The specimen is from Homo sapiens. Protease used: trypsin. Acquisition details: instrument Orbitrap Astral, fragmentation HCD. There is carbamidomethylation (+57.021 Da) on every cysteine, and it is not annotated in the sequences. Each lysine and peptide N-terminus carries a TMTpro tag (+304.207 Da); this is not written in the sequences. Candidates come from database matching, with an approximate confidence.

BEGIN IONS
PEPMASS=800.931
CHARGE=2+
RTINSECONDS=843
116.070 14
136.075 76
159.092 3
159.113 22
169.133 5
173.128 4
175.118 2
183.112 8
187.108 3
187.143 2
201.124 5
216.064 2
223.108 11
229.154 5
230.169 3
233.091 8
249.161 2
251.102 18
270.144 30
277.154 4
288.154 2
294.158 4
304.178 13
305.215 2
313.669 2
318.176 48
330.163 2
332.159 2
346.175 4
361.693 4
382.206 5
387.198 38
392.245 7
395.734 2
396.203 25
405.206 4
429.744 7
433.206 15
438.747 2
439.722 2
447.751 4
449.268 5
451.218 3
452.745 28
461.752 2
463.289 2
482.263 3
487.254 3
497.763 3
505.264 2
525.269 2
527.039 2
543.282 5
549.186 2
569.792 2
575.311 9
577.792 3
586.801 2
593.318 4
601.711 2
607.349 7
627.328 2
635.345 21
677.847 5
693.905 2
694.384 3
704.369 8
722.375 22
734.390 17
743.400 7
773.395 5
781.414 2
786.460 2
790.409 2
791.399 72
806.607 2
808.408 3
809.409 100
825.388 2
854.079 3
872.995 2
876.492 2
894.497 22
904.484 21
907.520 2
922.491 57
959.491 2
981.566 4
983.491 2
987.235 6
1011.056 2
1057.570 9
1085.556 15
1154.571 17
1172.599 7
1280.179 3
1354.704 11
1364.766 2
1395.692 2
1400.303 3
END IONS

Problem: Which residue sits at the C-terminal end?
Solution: That is proline (P).

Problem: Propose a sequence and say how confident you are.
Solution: SGWSSIYSVTIP
ID confidence: 99%

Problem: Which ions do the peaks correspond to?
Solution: 116.070 (y1); 229.154 (y2); 392.245 (b1); 449.268 (b2); 635.345 (b3); 722.375 (b4); 809.409 (b5); 922.491 (b6); 1085.556 (b7); 704.369 (b4-18); 791.399 (b5-18); 904.484 (b6-18); 1154.571 (b8-18); 607.349 (a3); 694.384 (a4); 781.414 (a5); 894.497 (a6); 159.113 (internal-SV-28); 173.128 (internal-SI-28); 183.112 (internal-SI-18); 187.108 (internal-SV); 201.124 (internal-SI); 223.108 (internal-YS-28); 233.091 (internal-YS-18); 249.161 (internal-IY-28); 251.102 (internal-YS); 270.144 (internal-SSI-18); 277.154 (internal-IY); 288.154 (internal-SSI); 451.218 (internal-SSIY); 136.075 (imm Y); 159.092 (imm W); 305.215 (tag ion)